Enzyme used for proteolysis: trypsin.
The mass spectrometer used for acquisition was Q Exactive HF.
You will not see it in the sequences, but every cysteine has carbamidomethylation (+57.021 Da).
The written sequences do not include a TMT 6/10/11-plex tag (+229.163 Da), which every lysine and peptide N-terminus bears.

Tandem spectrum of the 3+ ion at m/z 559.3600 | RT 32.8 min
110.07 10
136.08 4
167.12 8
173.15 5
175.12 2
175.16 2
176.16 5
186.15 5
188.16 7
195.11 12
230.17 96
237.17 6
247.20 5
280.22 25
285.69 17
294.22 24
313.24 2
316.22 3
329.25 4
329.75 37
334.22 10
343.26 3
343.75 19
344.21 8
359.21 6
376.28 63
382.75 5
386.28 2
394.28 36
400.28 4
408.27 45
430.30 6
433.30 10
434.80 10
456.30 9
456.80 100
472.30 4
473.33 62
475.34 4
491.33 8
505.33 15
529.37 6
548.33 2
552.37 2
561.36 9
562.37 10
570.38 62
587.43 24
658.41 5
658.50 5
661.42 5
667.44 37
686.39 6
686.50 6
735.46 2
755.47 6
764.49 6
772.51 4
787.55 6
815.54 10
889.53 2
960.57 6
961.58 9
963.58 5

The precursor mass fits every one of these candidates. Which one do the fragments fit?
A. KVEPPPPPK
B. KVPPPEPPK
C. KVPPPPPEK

The answer is A.

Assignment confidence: 90%
Assigned peaks:
167.12: internal-PP-CO
195.11: internal-PP
230.17: tag ion
237.17: y2^2
285.69: y3^2
294.22: b1^2
334.22: y4^2
343.75: b2^2
376.28: y1
382.75: y5^2
408.27: b3^2
456.30: y2-NH3
456.80: b4^2
473.33: y2
505.33: b5^2
552.37: y3-H2O
570.38: y3
587.43: b1
658.50: a2
667.44: y4
686.50: b2
764.49: y5
787.55: a3
815.54: b3